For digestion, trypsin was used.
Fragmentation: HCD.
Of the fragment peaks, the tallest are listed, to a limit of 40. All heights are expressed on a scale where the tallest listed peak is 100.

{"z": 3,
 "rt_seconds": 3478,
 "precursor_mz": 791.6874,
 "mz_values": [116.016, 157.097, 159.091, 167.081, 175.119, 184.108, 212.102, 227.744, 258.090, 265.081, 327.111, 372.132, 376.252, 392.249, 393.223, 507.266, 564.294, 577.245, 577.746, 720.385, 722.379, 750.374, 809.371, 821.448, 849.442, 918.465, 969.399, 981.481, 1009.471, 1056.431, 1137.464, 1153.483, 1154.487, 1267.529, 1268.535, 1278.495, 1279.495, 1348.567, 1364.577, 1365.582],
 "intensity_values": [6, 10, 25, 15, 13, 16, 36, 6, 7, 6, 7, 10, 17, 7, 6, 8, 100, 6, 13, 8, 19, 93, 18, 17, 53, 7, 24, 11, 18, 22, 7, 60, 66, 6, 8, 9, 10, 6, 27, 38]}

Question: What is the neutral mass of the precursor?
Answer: 2372.040 Da, from (m/z − 1.00728) × 3.

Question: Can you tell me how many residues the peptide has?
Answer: Length: 18 residues.

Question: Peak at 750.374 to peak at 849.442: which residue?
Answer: Spacing 99.068 -> valine (V), residue mass 99.068.

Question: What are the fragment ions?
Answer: [(159.09, "immonium W"), (175.12, "y1"), (184.11, "internal PN-CO"), (212.10, "internal PN"), (258.09, "internal C[Carbamidomethyl]P"), (372.13, "internal C[Carbamidomethyl]PN"), (392.25, "b1"), (393.22, "y3"), (507.27, "y4"), (564.29, "b3"), (577.25, "y10 2+"), (722.38, "a4"), (750.37, "b4"), (809.37, "y7"), (821.45, "a5"), (849.44, "b5"), (969.40, "y8"), (981.48, "a6"), (1009.47, "b6"), (1056.43, "y9"), (1153.48, "y10"), (1154.49, "y10 13C"), (1267.53, "y11"), (1268.54, "y11 13C"), (1364.58, "y12"), (1365.58, "y12 13C")]

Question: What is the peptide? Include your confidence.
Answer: [TMTpro]-SGDWVC[Carbamidomethyl]PNPSC[Carbamidomethyl]GNMNFAR, probability 0.99

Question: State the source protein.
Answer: TATA-binding protein-associated factor 2N (TAF15, Q92804), residues 355 to 372.

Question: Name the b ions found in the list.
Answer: b1, b3, b4, b5 and b6.

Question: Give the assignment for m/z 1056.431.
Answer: m/z 1056.431 represents y9, namely the last 9 residues (SCGNMNFAR), charge 1+.